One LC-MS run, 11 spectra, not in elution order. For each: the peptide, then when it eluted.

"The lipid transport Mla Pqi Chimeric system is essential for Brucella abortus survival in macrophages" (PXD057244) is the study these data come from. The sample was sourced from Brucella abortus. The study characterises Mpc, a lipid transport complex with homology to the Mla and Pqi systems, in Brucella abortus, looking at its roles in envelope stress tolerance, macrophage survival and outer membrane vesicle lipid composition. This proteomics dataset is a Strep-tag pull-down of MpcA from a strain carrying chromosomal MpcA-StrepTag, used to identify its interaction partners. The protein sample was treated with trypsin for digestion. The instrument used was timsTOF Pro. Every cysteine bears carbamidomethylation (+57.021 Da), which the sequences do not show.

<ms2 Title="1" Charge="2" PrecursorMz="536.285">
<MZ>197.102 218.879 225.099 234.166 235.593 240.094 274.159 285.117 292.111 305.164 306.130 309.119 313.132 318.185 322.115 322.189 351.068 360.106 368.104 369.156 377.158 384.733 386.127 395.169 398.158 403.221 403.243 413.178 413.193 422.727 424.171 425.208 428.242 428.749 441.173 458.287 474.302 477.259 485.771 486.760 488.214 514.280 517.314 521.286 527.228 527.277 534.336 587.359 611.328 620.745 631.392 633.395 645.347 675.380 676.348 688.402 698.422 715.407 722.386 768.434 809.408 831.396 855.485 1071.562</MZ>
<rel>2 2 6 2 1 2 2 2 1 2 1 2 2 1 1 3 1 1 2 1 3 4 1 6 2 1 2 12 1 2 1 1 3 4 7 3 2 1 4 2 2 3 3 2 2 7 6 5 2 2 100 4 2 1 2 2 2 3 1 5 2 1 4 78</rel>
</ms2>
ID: TDSHPVLFR (confident, 99%)
Peak identities: 322.189 y2; 534.336 y4; 631.392 y5; 384.733 y6++; 855.485 y7; 428.242 y7++; 441.173 b4; 305.164 y2-NH3; 517.314 y4-NH3; 413.178 a4; 527.277 p-H2O++; 1071.562 p; 197.102 internal-SH-CO; 225.099 internal-SH
Retention time: 21.7 min

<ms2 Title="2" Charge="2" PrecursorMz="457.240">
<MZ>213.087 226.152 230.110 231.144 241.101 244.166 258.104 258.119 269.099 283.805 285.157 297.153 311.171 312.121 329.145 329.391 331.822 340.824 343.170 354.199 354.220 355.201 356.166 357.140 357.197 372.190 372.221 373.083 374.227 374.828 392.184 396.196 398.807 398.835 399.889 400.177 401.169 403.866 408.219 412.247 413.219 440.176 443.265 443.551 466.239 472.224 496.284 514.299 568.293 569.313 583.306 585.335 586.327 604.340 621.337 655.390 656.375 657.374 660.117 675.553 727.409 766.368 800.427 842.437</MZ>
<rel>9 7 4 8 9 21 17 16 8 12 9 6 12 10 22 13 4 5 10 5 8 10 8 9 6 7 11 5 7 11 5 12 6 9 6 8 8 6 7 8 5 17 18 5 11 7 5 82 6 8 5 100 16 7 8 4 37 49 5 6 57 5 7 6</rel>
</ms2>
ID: ADAAAAAQPK (confident, 99%)
Peak identities: 244.166 y2; 372.221 y3; 443.265 y4; 514.299 y5; 585.335 y6; 656.375 y7; 727.409 y8; 842.437 y9; 258.104 b3; 329.145 b4; 400.177 b5; 355.201 y3-NH3; 230.110 a3; 372.190 a5; 285.157 internal-AAAA; 297.153 internal-AQP
Retention time: 7.6 min

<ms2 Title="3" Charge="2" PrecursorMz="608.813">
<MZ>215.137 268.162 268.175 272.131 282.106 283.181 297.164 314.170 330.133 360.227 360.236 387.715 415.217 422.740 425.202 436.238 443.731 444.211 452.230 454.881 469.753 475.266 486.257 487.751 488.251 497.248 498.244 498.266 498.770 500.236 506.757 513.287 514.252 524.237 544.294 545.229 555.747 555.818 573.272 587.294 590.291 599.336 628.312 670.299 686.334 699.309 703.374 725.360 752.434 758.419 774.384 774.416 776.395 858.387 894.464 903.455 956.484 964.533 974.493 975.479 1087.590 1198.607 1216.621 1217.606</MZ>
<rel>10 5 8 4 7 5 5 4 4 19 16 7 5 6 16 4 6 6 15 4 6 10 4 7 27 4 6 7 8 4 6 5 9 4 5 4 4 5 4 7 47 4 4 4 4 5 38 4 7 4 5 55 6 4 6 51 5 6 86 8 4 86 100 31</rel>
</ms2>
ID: ELAEALDDKGR (confident, 99%)
Peak identities: 360.236 y3; 475.266 y4; 590.291 y5; 703.374 y6; 774.416 y7; 387.715 y7++; 903.455 y8; 452.230 y8++; 974.493 y9; 487.751 y9++; 1087.590 y10; 544.294 y10++; 314.170 b3; 514.252 b5; 573.272 y5-NH3; 956.484 y9-H2O; 425.202 b4-H2O; 215.137 a2; 486.257 a5; 1216.621 p
Retention time: 17.3 min

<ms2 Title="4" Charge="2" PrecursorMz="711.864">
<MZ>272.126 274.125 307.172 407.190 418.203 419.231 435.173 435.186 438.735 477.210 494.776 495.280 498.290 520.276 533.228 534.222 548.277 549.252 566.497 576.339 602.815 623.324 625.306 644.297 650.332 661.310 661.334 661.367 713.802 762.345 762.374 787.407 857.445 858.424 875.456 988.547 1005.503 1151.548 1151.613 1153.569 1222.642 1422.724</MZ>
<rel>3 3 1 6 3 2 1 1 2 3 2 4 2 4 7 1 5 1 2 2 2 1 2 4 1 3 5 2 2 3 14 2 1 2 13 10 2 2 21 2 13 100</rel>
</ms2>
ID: AEAYILTKDEGGR (confident, 99%)
Peak identities: 418.203 y4; 533.228 y5; 661.334 y6; 762.374 y7; 875.456 y8; 988.547 y9; 494.776 y9++; 1151.613 y10; 1222.642 y11; 272.126 b3; 435.186 b4; 548.277 b5; 661.367 b6; 644.297 y6-NH3; 857.445 y8-H2O; 858.424 y8-NH3; 602.815 y11-H2O++; 407.190 a4; 520.276 a5; 1422.724 p
Retention time: 19.8 min

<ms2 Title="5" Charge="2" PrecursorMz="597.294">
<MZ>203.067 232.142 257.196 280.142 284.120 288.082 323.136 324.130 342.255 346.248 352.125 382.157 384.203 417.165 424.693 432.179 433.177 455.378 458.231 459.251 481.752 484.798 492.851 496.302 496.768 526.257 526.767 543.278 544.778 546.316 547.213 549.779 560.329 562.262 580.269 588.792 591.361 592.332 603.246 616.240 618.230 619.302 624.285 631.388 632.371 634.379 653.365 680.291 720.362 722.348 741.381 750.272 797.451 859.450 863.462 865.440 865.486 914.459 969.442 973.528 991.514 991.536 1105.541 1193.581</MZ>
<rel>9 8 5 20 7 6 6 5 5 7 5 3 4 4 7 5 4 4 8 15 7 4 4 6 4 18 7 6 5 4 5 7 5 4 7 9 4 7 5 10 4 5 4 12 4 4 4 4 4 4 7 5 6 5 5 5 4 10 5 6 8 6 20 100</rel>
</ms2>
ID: SDGATMADVAKK (confident, 99%)
Peak identities: 346.248 y3; 560.329 y5; 631.388 y6; 863.462 y8; 991.514 y10; 203.067 b2; 432.179 b5; 257.196 y2-H2O; 459.251 y9-NH3++; 973.528 y10-H2O; 544.778 y11-H2O++; 616.240 b7-H2O; 588.792 p-NH3++; 1193.581 p
Retention time: 12.4 min

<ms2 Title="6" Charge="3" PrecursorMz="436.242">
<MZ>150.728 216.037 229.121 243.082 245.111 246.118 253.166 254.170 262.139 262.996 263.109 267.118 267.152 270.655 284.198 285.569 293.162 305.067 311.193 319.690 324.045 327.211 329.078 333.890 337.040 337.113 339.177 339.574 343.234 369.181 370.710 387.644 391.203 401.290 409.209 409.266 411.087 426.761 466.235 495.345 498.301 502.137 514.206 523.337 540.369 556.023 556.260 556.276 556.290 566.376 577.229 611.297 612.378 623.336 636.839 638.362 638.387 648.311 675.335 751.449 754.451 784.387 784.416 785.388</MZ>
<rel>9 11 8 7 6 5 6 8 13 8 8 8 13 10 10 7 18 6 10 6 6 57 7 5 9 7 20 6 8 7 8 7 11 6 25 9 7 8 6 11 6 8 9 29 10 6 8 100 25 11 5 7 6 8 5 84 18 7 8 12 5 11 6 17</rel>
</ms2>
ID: LRGPVDIFFDK (confident, 99%)
Peak identities: 262.139 y2; 409.209 y3; 556.276 y4; 784.387 y6; 327.211 b3; 523.337 b5; 638.362 b6; 319.690 b6++; 751.449 b7; 245.111 y2-NH3; 391.203 y3-H2O; 253.166 b2-NH3
Retention time: 40.6 min

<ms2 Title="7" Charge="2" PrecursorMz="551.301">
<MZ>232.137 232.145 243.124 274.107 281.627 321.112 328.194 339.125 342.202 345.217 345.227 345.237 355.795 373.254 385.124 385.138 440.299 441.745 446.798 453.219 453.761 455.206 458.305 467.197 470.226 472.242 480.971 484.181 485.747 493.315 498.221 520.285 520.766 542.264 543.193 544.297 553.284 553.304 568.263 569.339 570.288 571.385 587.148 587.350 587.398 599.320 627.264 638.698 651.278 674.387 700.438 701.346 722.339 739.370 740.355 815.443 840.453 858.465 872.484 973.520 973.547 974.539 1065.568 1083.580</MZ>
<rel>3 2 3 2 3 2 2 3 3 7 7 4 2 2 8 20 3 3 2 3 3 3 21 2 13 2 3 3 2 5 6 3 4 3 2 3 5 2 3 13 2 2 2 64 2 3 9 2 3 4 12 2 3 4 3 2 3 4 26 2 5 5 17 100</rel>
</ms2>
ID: QTGDIEILGR (confident, 99%)
Peak identities: 232.137 y2; 345.227 y3; 458.305 y4; 587.350 y5; 700.438 y6; 872.484 y8; 973.520 y9; 328.194 y3-NH3; 440.299 y4-H2O; 569.339 y5-H2O; 342.202 y6-NH3++; 385.138 b4-NH3; 498.221 b5-NH3; 627.264 b6-NH3; 739.370 b7-H2O; 740.355 b7-NH3
Retention time: 29.8 min

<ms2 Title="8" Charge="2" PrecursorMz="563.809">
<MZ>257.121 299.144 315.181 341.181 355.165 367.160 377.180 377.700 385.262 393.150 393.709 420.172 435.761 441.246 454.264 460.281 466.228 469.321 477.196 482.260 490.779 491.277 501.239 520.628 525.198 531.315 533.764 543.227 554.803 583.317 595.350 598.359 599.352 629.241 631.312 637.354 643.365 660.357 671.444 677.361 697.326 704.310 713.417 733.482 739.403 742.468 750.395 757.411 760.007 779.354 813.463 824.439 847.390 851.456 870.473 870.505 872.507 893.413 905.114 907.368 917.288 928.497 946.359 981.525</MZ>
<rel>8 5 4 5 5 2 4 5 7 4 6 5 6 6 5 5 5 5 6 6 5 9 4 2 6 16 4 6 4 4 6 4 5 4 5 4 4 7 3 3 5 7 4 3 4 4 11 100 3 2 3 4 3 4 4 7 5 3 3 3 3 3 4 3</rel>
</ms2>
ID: GAQLPEAAIEK (confident, 99%)
Peak identities: 460.281 y4; 531.315 y5; 660.357 y6; 757.411 y7; 870.505 y8; 257.121 b3; 851.456 b9; 739.403 y7-H2O; 981.525 y9-NH3; 490.779 y9-H2O++; 554.803 p-H2O++; 482.260 internal-PEAAI
Retention time: 24.5 min

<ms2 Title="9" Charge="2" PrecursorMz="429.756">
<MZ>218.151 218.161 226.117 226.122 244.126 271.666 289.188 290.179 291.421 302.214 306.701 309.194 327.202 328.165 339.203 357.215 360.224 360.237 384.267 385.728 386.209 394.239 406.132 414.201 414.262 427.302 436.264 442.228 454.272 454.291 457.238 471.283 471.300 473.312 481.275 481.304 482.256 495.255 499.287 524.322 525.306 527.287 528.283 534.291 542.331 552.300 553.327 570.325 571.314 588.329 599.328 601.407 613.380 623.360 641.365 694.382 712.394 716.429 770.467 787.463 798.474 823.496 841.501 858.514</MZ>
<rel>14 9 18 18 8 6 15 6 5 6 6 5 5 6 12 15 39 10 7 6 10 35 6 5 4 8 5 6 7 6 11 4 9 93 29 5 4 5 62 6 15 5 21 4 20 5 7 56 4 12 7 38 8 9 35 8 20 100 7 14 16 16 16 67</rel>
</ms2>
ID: AADKLAAAK (confident, 99%)
Peak identities: 218.151 y2; 289.188 y3; 360.224 y4; 473.312 y5; 601.407 y6; 716.429 y7; 787.463 y8; 394.239 y8++; 386.209 b4; 499.287 b5; 570.325 b6; 641.365 b7; 712.394 b8; 385.728 y8-NH3++; 481.275 b5-H2O; 482.256 b5-NH3; 623.360 b7-H2O; 694.382 b8-H2O; 542.331 a6; 327.202 internal-LAAA; 357.215 internal-DKL
Retention time: 6.1 min

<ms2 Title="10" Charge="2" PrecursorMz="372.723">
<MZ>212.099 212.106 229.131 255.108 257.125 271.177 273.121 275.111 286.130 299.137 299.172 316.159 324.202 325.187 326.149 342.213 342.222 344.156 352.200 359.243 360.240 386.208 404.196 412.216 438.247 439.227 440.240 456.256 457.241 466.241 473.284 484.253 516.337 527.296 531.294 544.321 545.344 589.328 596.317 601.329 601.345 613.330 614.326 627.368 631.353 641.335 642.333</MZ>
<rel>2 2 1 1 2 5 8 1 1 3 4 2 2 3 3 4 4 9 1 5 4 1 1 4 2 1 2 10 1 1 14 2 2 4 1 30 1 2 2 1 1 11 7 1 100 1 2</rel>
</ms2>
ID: ISANALR (confident, 99%)
Peak identities: 359.243 y3; 473.284 y4; 544.321 y5; 631.353 y6; 386.208 b4; 457.241 b5; 271.177 y2-NH3; 342.213 y3-NH3; 456.256 y4-NH3; 527.296 y5-NH3; 614.326 y6-NH3; 439.227 b5-H2O; 255.108 internal-SAN-H2O; 257.125 internal-ANA; 273.121 internal-SAN; 299.172 internal-NAL; 344.156 internal-SANA
Retention time: 15.4 min

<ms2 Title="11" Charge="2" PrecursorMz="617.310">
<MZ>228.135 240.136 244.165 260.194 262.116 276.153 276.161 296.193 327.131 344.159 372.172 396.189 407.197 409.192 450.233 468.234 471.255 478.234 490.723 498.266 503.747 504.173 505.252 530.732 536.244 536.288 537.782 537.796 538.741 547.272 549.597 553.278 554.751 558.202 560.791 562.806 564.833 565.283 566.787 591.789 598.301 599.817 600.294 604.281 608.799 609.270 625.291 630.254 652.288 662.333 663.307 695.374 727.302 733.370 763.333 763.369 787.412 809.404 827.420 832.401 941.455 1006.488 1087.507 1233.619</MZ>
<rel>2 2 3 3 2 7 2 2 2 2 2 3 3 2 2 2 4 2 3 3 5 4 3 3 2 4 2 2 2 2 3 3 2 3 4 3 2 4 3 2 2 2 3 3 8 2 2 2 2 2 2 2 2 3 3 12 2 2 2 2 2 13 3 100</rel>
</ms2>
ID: NIDKLNEMEK (confident, 99%)
Peak identities: 276.153 y2; 407.197 y3; 536.244 y4; 763.369 y6; 1006.488 y8; 503.747 y8++; 228.135 b2; 471.255 b4; 827.420 b7; 1087.507 b9; 809.404 b7-H2O; 941.455 b8-NH3; 608.799 p-NH3++; 1233.619 p; 504.173 internal-NEME
Retention time: 17.3 min